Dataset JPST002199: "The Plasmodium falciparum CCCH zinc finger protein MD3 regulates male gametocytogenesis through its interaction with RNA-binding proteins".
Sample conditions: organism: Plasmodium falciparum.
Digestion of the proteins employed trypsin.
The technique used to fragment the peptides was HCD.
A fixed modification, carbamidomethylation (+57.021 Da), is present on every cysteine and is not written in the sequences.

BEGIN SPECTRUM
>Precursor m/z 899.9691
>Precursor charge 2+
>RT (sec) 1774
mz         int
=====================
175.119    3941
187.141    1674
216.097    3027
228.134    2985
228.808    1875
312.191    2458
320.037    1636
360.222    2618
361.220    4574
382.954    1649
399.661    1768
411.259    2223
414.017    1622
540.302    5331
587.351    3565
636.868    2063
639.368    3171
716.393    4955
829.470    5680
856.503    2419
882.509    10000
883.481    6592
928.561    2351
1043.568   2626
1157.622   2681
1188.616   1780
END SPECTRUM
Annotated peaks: 360.22 is y3+; 587.35 is y5+; 716.39 is y6+; 829.47 is y7+; 928.56 is y8+; 1043.57 is y9+; 1157.62 is y10+; 228.13 is b2+
Peptide candidates:
  INTNAQNDVIENINVK [0.99]
Theoretical neutral mass: 1797.9221 Da
Error: +0.9 ppm
Explained intensity: 32%
Bond coverage: 8 of 15
Stretches of unproven order: I1-N2, T3-Q6, N12-I13, N14-K16